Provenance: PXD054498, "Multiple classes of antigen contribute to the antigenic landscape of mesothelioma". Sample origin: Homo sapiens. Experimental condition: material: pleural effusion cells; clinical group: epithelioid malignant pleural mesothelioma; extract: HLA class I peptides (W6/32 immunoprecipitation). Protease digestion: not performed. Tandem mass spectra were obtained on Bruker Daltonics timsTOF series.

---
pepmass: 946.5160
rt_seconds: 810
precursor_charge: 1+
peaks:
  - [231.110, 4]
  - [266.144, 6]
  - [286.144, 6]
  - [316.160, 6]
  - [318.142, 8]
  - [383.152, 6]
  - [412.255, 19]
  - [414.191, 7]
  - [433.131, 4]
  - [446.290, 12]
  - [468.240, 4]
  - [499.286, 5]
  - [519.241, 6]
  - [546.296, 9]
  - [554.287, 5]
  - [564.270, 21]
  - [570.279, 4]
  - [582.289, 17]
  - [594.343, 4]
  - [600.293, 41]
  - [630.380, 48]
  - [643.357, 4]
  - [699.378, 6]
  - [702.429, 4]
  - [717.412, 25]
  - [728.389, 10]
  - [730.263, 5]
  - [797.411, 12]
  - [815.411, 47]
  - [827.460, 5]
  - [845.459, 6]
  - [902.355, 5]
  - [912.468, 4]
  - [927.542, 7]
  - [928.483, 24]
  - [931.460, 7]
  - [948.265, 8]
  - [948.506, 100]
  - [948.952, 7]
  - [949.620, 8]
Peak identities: y4 = 446.290, y6 = 630.380, y7 = 717.412, y8 = 845.459, b4 = 414.191, b6 = 600.293, b7 = 728.389, b8 = 815.411, y7-H2O = 699.378, y8-H2O = 827.460, b6-H2O = 582.289, b8-H2O = 797.411, parent-H2O = 928.483, int(PSVK) = 412.255, int(PSVKS) = 499.286
ID: TQSPSVKSL [confident, 99%]
Mods: none; Calculated monoisotopic mass: 945.5131 Da; Mass error: -4.6 ppm; Share of listed intensity explained: 53%; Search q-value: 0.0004; Protein: U3 small nucleolar RNA-associated protein 14 homolog A (UTP14A, Q9BVJ6); Location: 567-575; Taxon: Homo sapiens; Measured neutral mass: 945.509 Da; Order not fixed by the main ion series: none